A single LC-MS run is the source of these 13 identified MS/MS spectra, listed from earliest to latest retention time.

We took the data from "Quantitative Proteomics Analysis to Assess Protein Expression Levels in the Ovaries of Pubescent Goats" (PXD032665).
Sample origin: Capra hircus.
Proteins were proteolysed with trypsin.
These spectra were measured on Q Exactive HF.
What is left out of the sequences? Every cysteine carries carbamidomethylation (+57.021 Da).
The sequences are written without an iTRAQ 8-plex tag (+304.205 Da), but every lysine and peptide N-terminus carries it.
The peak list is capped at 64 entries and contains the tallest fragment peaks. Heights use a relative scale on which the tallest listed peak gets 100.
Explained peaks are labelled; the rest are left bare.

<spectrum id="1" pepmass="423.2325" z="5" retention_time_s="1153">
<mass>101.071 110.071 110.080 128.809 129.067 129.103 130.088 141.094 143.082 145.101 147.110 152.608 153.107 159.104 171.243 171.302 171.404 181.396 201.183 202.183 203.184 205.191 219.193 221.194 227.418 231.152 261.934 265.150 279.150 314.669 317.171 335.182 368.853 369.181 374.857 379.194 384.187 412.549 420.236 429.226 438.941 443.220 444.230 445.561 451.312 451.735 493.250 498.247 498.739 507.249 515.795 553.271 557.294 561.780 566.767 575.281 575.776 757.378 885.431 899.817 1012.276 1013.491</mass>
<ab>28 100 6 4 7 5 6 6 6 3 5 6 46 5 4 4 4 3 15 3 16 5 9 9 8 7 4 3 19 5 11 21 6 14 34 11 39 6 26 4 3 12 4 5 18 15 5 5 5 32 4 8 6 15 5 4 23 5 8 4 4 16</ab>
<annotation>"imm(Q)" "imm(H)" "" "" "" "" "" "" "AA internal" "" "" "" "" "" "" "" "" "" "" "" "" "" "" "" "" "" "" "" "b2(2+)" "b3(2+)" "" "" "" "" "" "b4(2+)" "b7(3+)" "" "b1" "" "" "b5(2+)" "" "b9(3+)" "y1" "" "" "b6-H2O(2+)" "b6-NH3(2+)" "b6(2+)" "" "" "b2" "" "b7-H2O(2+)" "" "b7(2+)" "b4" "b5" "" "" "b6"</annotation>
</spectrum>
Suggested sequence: DHAEQQHIAAQQK, almost certain, 99%
Calculated monoisotopic mass: 2111.1333 Da
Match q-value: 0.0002
Source protein: SOSS complex subunit C (INIP, A0A8C2PKD9)

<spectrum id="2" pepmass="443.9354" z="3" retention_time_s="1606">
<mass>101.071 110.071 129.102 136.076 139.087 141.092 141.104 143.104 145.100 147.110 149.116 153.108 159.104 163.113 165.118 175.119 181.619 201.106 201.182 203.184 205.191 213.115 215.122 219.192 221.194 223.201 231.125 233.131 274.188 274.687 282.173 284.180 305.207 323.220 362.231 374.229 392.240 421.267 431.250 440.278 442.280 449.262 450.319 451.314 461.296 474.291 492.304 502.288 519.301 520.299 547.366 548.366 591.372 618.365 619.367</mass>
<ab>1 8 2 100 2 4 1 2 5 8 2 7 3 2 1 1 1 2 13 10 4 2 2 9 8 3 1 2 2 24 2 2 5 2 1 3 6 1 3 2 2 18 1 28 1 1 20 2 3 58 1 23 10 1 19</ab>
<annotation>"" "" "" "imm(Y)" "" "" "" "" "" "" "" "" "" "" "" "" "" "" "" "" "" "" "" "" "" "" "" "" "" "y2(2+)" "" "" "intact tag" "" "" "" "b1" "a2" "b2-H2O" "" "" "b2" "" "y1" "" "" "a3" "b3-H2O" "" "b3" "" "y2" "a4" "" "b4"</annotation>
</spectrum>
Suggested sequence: SGAVYPK, almost certain, 98%
Calculated monoisotopic mass: 1328.7914 Da
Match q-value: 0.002

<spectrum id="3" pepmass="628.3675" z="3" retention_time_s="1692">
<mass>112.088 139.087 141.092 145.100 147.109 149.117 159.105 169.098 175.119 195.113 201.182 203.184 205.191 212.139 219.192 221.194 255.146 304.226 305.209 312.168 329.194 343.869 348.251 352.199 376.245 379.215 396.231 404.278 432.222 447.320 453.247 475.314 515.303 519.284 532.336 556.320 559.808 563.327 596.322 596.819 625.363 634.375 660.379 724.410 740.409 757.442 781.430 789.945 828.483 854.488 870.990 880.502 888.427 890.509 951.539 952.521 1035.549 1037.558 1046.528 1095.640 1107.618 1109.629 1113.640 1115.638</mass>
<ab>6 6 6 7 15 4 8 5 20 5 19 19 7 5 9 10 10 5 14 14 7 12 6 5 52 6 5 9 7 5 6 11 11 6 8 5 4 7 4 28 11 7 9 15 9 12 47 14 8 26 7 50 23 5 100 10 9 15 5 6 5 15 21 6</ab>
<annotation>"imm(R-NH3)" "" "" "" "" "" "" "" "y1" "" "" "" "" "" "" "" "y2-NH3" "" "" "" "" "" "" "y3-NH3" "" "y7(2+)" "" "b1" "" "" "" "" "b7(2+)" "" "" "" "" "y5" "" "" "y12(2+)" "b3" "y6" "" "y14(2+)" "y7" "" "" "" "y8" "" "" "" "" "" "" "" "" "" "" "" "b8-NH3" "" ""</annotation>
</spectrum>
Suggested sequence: VTEPAARPPPPPPPR, highly likely, 90%
Calculated monoisotopic mass: 1882.0732 Da
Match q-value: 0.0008

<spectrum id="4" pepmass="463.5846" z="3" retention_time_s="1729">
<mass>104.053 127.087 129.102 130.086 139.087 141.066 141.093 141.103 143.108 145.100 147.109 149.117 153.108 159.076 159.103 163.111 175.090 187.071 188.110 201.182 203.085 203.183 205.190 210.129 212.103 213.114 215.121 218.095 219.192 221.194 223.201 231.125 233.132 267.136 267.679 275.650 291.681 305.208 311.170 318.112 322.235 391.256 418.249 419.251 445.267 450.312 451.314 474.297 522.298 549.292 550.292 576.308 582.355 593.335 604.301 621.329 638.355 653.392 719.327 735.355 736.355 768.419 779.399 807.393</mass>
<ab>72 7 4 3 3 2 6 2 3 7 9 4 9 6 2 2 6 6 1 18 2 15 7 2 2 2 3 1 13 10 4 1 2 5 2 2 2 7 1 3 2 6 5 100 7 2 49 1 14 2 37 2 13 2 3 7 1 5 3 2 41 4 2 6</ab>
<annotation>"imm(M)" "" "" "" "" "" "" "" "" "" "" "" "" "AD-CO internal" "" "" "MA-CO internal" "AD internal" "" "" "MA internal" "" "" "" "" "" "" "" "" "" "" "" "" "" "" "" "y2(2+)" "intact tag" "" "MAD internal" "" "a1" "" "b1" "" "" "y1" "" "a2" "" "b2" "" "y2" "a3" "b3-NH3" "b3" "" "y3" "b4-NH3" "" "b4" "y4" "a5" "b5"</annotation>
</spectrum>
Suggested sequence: NMADAMK, almost certain, 99%
Calculated monoisotopic mass: 1387.7413 Da
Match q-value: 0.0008
Source protein: ATP-citrate synthase (ACLY, A0A8C2R286)

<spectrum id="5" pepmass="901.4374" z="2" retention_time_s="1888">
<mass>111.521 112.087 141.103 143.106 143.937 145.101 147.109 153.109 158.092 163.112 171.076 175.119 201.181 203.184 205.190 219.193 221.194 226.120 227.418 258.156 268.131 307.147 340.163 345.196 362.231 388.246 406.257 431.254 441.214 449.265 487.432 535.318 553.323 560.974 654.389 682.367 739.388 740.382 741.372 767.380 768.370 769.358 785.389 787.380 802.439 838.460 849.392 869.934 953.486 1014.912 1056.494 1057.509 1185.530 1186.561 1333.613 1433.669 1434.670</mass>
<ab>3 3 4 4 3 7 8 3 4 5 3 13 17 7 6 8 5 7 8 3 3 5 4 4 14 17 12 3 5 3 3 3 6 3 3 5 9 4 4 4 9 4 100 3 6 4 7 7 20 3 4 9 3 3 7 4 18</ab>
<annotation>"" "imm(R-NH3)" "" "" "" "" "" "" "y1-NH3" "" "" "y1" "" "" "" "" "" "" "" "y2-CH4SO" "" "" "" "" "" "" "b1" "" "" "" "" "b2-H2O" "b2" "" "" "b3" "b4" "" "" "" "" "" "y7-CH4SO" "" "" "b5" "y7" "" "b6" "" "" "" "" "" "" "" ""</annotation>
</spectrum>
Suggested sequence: TFEGVDPQNTSM[+15.9949]R, almost certain, 99%
Calculated monoisotopic mass: 1800.8619 Da
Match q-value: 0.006
Source protein: Rab GDP dissociation inhibitor (GDI1, A0A452E7R8)

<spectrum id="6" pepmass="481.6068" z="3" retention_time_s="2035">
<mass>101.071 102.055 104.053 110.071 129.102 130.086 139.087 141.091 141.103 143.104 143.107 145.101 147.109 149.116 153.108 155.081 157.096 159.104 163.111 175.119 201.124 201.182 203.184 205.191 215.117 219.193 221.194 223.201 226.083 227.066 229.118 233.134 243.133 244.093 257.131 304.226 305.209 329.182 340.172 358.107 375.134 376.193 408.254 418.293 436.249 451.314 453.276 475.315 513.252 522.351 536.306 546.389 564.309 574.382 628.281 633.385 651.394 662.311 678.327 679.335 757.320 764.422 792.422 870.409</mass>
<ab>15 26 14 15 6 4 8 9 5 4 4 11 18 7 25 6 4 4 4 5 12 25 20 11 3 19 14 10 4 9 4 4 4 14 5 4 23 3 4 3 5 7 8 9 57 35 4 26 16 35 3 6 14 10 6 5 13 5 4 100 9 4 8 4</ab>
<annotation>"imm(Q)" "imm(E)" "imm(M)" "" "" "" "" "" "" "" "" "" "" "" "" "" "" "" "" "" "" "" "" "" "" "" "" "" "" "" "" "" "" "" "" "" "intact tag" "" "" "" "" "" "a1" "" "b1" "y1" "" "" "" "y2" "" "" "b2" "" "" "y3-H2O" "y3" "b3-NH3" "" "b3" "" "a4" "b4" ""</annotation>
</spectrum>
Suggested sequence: MQDLEAK, almost certain, 99%
Calculated monoisotopic mass: 1441.8060 Da
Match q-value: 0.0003
Further peaks fit a co-eluting peptide: LGVIEDHSNR (3+), giving 175.119 [y1] | 376.193 [y3] | 475.315 [b2] | 513.252 [y4] | 574.382 [b3] | 628.281 [y5] | 757.320 [y6]

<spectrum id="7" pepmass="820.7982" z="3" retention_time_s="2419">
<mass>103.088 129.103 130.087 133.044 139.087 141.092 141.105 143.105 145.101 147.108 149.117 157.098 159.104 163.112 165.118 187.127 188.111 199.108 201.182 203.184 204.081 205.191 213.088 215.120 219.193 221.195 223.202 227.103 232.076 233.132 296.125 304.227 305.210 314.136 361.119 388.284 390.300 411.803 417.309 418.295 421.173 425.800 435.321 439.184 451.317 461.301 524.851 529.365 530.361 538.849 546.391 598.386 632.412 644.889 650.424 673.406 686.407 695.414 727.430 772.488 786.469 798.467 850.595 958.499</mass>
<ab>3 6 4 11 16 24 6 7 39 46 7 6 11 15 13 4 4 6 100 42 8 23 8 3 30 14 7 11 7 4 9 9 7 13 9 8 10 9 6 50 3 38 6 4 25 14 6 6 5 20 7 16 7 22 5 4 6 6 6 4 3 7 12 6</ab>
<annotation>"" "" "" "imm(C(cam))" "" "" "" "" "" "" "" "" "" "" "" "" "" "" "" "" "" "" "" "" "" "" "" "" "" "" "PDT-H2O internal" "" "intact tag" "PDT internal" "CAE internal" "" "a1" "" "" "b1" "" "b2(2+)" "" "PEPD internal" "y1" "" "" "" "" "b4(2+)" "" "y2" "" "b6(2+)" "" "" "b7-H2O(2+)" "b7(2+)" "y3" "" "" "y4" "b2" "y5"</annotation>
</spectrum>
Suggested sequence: LKPEPDTLCAEFK, almost certain, 99%
Calculated monoisotopic mass: 2459.3862 Da
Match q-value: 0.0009

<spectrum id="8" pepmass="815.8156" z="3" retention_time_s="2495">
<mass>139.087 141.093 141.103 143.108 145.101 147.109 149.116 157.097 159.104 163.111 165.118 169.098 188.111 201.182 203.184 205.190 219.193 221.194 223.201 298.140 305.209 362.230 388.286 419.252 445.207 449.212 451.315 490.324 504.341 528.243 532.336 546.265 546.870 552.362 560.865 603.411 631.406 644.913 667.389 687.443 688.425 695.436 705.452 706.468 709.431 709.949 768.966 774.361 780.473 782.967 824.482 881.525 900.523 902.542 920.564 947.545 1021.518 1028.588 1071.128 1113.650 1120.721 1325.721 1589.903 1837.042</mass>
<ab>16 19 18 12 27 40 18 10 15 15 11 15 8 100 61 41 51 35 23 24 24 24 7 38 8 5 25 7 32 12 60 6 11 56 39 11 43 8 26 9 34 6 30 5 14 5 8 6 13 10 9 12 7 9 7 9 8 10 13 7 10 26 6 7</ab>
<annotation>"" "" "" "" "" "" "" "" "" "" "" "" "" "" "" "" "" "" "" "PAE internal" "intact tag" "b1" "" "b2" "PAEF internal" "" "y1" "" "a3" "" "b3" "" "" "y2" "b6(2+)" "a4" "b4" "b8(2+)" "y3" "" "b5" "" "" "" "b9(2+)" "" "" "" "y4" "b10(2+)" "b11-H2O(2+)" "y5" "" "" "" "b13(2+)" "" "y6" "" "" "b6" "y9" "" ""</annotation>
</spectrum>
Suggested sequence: GGLVGKPAEFTIDTK, almost certain, 99%
Calculated monoisotopic mass: 2444.4407 Da
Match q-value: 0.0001

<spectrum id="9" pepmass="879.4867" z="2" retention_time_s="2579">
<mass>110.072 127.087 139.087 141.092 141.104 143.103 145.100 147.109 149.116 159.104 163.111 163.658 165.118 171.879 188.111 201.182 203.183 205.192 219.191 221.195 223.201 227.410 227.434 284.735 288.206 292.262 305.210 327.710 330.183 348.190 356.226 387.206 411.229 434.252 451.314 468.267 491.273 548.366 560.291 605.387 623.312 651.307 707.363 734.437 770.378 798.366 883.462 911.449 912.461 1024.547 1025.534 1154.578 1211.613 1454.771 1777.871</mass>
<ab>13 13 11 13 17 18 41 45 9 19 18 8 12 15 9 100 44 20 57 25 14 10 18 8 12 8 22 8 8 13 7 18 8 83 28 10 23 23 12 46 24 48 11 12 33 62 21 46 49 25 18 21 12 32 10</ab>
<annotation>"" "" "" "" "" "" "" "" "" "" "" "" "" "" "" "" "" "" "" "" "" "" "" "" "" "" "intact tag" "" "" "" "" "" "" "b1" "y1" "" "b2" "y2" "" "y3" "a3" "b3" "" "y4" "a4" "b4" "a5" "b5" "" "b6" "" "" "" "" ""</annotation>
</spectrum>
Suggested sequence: EGCFLLEGPK, almost certain, 99%
Calculated monoisotopic mass: 1756.9643 Da
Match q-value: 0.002

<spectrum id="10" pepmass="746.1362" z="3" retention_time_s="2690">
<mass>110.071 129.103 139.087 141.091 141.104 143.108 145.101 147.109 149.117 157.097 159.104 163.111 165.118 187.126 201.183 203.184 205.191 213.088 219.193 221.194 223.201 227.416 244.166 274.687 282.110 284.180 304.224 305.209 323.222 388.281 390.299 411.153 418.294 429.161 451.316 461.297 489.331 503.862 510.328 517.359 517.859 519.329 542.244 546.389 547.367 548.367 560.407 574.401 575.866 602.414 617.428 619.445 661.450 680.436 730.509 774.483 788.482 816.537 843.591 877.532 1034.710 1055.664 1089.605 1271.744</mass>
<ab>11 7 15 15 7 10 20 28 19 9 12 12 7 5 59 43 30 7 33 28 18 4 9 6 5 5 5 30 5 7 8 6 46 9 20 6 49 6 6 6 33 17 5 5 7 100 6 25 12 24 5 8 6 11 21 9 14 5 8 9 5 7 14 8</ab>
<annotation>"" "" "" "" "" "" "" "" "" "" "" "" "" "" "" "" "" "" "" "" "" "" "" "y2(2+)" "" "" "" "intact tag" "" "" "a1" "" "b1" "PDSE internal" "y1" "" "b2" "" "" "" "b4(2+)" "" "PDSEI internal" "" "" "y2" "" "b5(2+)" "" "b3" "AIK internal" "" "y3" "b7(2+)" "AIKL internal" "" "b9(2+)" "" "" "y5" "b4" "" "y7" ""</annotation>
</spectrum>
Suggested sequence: LAIKLPDSEIPK, almost certain, 99%
Calculated monoisotopic mass: 2235.3970 Da
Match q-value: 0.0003

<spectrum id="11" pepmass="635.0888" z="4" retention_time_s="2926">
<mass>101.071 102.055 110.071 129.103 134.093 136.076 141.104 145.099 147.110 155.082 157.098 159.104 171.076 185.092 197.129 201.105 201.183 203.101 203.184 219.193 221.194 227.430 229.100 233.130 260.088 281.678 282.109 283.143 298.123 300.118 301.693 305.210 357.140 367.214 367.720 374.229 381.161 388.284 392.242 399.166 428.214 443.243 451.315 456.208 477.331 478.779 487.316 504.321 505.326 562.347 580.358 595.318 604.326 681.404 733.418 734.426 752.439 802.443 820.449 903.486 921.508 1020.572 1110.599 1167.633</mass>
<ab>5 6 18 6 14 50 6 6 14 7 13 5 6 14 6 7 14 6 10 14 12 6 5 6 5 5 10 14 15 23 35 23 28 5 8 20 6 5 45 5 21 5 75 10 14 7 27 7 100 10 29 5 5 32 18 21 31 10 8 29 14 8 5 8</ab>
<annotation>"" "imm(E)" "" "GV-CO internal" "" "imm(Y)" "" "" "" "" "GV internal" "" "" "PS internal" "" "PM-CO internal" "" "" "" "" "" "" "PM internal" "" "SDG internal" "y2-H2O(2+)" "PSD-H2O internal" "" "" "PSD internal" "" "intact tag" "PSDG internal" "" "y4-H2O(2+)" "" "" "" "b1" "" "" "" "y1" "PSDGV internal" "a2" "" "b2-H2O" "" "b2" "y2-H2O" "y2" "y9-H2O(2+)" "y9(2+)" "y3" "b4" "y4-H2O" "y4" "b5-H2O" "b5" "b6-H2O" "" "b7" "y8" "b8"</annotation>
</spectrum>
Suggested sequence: SIPMSTVFYPSDGVATEK, almost certain, 99%
Calculated monoisotopic mass: 2536.3345 Da
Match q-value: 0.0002
Source protein: Transketolase (TKT, A0A8C2SJN3)

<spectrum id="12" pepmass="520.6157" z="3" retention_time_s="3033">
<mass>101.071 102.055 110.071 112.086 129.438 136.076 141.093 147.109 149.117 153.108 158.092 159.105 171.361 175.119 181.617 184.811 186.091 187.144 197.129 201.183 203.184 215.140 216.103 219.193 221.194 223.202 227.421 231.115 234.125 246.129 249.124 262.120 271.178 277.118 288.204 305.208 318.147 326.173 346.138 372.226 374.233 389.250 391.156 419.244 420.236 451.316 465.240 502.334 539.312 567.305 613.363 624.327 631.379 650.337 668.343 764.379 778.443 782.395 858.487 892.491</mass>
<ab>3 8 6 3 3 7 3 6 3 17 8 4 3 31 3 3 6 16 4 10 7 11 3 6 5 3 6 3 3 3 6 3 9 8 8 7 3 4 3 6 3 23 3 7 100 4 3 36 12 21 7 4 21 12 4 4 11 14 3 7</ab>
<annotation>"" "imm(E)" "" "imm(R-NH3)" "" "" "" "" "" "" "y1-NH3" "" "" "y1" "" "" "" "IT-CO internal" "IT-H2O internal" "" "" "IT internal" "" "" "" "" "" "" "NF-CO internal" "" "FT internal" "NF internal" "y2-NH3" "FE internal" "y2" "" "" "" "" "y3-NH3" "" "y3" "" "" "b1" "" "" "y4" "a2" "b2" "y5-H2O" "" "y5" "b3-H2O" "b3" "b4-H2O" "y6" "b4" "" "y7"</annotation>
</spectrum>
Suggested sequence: DFTNFEITIR, almost certain, 99%
Calculated monoisotopic mass: 1558.8298 Da
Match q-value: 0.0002

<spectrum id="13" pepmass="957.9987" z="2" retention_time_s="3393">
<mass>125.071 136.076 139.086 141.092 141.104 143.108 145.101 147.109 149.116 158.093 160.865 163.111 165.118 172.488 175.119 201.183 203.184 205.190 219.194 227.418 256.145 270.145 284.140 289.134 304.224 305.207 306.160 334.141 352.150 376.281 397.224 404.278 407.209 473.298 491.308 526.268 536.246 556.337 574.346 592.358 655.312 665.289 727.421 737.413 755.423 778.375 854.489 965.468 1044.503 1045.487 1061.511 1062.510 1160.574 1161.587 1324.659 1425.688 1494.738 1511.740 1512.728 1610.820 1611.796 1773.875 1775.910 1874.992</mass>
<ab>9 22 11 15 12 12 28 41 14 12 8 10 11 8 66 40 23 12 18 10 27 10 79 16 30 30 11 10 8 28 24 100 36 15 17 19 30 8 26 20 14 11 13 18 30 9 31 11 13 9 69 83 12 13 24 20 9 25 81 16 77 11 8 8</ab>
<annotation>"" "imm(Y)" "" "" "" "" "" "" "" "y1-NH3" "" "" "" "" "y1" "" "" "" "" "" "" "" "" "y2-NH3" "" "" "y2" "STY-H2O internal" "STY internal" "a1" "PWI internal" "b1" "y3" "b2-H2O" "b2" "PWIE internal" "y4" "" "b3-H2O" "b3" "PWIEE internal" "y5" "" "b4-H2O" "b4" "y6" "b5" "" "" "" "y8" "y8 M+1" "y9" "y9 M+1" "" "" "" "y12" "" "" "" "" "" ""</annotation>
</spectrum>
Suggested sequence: VSTYVPWIEETMR, almost certain, 99%
Calculated monoisotopic mass: 1913.9864 Da
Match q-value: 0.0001
Source protein: Plasminogen (PLG, A0A452E7A0)